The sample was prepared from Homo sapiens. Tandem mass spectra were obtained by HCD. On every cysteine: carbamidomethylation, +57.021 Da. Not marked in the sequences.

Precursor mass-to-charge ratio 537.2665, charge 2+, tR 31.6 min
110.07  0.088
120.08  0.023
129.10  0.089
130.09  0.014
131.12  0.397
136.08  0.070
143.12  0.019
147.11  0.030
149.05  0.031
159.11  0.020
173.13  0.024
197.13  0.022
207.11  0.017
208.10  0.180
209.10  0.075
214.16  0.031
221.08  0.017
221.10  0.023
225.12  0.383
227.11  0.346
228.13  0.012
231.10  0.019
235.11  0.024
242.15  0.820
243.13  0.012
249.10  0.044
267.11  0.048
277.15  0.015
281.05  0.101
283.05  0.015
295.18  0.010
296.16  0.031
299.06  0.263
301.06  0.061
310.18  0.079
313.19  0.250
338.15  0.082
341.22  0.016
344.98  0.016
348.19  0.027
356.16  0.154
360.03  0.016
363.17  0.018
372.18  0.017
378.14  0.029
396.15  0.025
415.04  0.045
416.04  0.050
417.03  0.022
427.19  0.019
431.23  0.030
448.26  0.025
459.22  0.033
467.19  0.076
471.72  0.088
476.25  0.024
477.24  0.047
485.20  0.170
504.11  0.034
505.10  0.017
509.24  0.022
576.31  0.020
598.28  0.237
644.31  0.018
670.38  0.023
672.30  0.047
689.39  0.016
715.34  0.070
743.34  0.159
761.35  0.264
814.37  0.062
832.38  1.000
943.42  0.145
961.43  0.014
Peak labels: 227.11 = y2 | 356.16 = y3 | 485.20 = y4 | 598.28 = y5 | 761.35 = y6 | 832.38 = y7 | 242.15 = b2 | 313.19 = b3 | 476.25 = b4 | 209.10 = y2-H2O | 338.15 = y3-H2O | 467.19 = y4-H2O | 743.34 = y6-H2O | 372.18 = y6-H2O²⁺ | 814.37 = y7-H2O | 943.42 = y8-NH3 | 471.72 = y8-H2O²⁺ | 225.12 = b2-NH3 | 295.18 = b3-H2O | 296.16 = b3-NH3 | 459.22 = b4-NH3 | 214.16 = a2 | 448.26 = a4 | 207.11 = int. AY-CO | 235.11 = int. AY | 243.13 = int. LE | 249.10 = int. EH-H2O | 267.11 = int. EH | 277.15 = int. YL | 348.19 = int. AYL | 363.17 = int. QAY | 378.14 = int. EEH-H2O | 396.15 = int. EEH | 509.24 = int. LEEH | 110.07 = imm H | 136.08 = imm Y
Sequence: LQAYLEEHA
How sure: confident, 99%
Also possible: none found
Mods: none
Chemical formula: C48H72N12O16
Monoisotopic mass: 1072.5189 Da
Source protein: SAP domain-containing ribonucleoprotein (SARNP, P82979)
Taxon: Homo sapiens